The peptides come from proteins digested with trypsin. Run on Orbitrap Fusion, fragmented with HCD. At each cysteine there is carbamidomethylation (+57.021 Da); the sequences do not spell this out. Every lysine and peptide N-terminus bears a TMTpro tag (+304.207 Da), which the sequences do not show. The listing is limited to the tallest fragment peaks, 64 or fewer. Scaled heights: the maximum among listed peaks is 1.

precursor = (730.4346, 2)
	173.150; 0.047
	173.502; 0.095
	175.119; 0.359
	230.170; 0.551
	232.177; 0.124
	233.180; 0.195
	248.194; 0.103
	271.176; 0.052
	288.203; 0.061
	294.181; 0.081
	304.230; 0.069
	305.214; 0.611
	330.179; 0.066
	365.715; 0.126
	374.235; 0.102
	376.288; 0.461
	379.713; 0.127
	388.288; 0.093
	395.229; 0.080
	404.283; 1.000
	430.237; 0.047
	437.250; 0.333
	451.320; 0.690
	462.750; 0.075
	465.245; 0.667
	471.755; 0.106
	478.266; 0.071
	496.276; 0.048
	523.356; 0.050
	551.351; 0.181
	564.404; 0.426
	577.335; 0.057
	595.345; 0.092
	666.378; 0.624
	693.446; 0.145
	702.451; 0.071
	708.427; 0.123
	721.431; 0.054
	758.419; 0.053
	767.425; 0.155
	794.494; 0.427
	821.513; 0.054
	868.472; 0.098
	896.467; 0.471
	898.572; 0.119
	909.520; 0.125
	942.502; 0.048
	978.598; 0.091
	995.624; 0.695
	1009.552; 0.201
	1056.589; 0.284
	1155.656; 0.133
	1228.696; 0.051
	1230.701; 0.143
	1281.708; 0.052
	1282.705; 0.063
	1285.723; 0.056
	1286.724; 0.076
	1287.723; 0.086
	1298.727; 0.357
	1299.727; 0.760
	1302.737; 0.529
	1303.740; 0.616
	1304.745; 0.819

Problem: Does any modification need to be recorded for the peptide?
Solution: No, there is none to report.

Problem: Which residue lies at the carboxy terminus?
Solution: R (arginine).

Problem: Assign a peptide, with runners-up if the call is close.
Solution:
- CPPVTTVLIR 99%

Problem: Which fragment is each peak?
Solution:
175.119: y1+
271.176: y2-NH3+
288.203: y2+
305.214: cleaved tag
437.250: a1+
465.245: b1+
702.451: y6+
721.431: parent-H2O++
758.419: b4+
898.572: y8+
942.502: b6-H2O+
978.598: y9-NH3+
995.624: y9+

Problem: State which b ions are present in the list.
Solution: b1 and b4.